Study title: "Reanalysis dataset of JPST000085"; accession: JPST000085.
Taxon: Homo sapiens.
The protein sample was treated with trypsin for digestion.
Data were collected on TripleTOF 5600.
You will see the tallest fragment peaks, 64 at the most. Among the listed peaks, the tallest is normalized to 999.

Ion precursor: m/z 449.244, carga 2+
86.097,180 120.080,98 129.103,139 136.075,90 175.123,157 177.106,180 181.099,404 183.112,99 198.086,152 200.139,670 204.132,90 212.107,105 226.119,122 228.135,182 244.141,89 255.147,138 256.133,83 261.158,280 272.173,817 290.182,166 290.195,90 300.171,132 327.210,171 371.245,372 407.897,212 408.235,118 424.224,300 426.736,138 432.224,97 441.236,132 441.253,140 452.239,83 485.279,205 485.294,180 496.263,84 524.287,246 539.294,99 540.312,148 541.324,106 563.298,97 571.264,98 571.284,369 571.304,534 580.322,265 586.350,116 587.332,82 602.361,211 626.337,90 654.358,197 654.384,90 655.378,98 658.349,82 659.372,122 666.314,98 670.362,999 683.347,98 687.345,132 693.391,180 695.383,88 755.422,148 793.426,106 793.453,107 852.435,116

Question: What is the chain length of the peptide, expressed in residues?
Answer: It contains 7 residues.

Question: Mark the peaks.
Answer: y2 +NK at 261.16, y3 +Y at 424.22, y4 +F at 571.28, y5 +V at 670.36, b2 +NL at 228.14, b3 +V at 327.21, y1-H2O at 129.10, a2 at 200.14, L/I immonium at 86.10, F immonium at 120.08, Y immonium at 136.08

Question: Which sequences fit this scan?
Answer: NLVFYNK
Match probability: 0.95

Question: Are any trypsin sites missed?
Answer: Zero.

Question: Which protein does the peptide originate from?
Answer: Zinc finger protein 532 (ZNF532, Q9HCE3), residues 652 to 658.